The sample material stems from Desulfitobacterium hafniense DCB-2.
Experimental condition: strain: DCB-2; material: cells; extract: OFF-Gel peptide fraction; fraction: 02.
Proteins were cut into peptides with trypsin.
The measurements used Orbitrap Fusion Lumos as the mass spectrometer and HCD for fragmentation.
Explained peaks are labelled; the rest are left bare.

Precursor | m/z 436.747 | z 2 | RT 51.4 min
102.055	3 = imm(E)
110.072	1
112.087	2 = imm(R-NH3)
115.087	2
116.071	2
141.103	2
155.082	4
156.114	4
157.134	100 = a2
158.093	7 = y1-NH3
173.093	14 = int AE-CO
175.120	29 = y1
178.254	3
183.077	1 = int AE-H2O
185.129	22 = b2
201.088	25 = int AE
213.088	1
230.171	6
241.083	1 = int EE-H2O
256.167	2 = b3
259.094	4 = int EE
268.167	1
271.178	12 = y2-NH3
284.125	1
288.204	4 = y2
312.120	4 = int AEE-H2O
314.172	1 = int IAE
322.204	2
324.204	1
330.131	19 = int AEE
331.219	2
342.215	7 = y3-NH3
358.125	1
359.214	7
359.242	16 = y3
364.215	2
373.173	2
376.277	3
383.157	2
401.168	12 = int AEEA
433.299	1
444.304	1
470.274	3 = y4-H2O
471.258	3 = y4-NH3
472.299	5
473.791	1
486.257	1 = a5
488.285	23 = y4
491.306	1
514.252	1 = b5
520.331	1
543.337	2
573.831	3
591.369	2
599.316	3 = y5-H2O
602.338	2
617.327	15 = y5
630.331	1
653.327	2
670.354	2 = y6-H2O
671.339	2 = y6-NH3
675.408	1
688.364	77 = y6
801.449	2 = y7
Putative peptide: AIAEEAIR
Confidence: 99%
Mods: none
Backbone bonds with an ion: 7 of 7
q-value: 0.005
Taxon: Desulfitobacterium hafniense
Precursor neutral mass: 871.479 Da